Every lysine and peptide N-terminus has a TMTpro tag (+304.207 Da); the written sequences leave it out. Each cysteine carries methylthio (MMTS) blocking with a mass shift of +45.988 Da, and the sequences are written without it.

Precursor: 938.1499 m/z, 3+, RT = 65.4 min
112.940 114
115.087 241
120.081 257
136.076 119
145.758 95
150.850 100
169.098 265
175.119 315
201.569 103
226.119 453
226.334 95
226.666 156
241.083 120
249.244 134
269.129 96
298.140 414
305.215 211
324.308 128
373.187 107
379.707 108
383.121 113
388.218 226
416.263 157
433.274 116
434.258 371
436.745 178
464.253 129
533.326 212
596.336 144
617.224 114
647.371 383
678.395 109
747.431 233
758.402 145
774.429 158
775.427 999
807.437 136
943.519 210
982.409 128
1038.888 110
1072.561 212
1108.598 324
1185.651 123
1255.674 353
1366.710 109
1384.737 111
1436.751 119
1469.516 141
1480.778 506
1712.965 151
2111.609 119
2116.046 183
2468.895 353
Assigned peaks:
775.427,b4
1480.778,y12
226.119,internal-QP
298.140,internal-PAE
647.371,b3
434.258,b1
1255.674,y10
1108.598,y9
175.119,y1
169.098,internal-PA
120.081,F immonium
747.431,a4
1072.561,b7
533.326,b2
305.215,whole tag
943.519,b6
416.263,y3
758.402,b4-NH3
807.437,y6
1185.651,b8
136.076,Y immonium
678.395,y5
1366.710,y11-NH3
373.187,internal-PQF
Best match: EVNQPAELM(ox)PQFSTIEYVIQR
Certainty: 99%
Alternative assignments: none in contention
Intensity explained: 62% | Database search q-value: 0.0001 | Termini: one end was not made by the enzyme

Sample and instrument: Sample species: Homo sapiens. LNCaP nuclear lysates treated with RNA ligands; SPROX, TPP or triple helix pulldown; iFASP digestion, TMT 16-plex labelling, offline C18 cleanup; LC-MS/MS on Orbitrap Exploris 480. Digestion of the proteins employed trypsin. Instrument: Orbitrap Exploris 480; fragmentation: HCD.